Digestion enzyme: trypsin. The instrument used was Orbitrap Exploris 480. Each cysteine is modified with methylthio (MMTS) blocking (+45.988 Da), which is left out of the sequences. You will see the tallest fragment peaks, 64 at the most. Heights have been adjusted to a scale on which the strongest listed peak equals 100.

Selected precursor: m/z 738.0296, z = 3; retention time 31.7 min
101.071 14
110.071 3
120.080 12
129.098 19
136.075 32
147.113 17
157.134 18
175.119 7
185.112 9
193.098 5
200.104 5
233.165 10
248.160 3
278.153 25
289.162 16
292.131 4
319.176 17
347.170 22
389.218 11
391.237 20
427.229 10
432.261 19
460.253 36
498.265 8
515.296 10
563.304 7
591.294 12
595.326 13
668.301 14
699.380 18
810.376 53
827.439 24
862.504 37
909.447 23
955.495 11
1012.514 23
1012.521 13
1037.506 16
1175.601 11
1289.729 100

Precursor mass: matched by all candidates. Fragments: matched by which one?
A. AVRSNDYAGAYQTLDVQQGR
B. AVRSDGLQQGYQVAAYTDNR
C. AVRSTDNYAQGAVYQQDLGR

Final answer: B, AVRSDGLQQGYQVAAYTDNR. Per candidate, the matched b and y ions number 1 for A, 11 for B and 3 for C.

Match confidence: 0.99
Assigned peaks: 175.119 y1, 289.162 y2, 668.301 y5, 810.376 y7, 909.447 y8, 1037.506 y9, 699.380 b7, 827.439 b8, 955.495 b9, 1012.514 b10, 1175.601 b11, 427.229 int(GLQQ), 101.071 imm Q, 136.075 imm Y